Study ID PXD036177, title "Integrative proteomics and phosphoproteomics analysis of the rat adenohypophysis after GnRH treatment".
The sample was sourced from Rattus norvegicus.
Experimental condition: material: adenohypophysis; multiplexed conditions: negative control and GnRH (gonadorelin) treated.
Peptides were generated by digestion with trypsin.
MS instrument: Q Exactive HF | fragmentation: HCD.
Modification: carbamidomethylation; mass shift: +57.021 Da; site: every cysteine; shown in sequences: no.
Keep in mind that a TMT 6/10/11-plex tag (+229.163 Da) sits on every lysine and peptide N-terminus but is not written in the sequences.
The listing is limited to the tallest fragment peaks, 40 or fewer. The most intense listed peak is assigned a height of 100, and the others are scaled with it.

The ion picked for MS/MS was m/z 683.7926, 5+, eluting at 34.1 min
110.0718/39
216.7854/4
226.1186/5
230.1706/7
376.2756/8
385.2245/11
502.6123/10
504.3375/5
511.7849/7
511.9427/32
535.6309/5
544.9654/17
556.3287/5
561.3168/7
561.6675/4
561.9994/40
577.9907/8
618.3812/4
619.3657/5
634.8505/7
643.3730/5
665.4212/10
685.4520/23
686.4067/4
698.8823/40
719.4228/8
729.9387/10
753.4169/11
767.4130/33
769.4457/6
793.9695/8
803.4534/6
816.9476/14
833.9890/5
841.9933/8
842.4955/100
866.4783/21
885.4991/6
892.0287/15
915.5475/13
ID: ATVQGAQHVFQHVVPQEGKPVTNQK
Probability: 99%
Modified residues: only the fixed ones
Bond coverage: 17 of 24
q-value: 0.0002
Observed mass: 3413.927 Da
Stretches of unproven order: A1-G5, A6-Q7, G18-K19, P20-V21
Explained peaks: 842.4955 -> y11^2+ | 561.9994 -> y11^3+ | 698.8823 -> b11^2+ | 110.0718 -> H immonium | 767.4130 -> b12^2+ | 511.9427 -> b12^3+ | 866.4783 -> b14^2+ | 544.9654 -> b13^3+ | 892.0287 -> y12^2+ | 816.9476 -> b13^2+ | 915.5475 -> y6 | 729.9387 -> y9^2+ | 665.4212 -> y8^2+ | 793.9695 -> y10^2+ | 376.2756 -> y1 | 577.9907 -> b14^3+ | 719.4228 -> y4 | 511.7849 -> b8^2+ | 230.1706 -> intact tag | 634.8505 -> b10^2+ | 561.3168 -> b9^2+ | 885.4991 -> b7 | 769.4457 -> PQEGK internal | 226.1186 -> PQ internal | 833.9890 -> y11-17^2+ | 504.3375 -> y2 | 686.4067 -> b5 | 618.3812 -> y3